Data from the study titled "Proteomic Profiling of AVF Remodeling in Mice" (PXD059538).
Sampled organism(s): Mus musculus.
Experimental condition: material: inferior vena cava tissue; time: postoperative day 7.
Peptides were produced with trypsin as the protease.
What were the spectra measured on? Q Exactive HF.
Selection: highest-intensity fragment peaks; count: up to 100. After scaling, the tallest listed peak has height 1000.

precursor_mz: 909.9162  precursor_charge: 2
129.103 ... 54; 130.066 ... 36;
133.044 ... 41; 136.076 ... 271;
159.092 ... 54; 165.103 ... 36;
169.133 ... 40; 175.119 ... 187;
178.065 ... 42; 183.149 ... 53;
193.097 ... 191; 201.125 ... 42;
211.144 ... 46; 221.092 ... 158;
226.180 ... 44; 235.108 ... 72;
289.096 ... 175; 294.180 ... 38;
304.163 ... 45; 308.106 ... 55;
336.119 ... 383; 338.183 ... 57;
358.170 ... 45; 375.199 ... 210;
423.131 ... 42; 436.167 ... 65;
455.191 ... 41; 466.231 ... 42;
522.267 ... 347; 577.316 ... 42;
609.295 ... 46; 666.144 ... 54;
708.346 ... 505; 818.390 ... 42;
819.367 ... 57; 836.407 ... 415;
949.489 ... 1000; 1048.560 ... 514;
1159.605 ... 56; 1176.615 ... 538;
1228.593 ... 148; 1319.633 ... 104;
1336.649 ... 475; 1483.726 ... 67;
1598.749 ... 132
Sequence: GYDFC[+57.0215]QVLQWFAER (prob. 99%)
Formula: C84H115N21O23S | Bonds covered: 12 of 13 | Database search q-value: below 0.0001 | Measured neutral mass: 1817.818 Da | Order taken from the database: G1-Y2
Fragment matches: {"133.044": "Imm-C(cam)", "136.076": "Imm-Y", "159.092": "Imm-W", "175.119": "y1", "193.097": "a2", "221.092": "b2", "289.096": "internal C[+57.0215]Q", "304.163": "y2", "308.106": "internal FC[+57.0215]", "336.119": "b3", "358.170": "y3-NH3", "375.199": "y3", "423.131": "internal DFC[+57.0215]", "436.167": "internal FC[+57.0215]Q", "522.267": "y4", "708.346": "y5", "818.390": "y6-H2O", "836.407": "y6", "949.489": "y7", "1048.560": "y8", "1176.615": "y9", "1319.633": "y10-NH3", "1336.649": "y10", "1483.726": "y11", "1598.749": "y12"}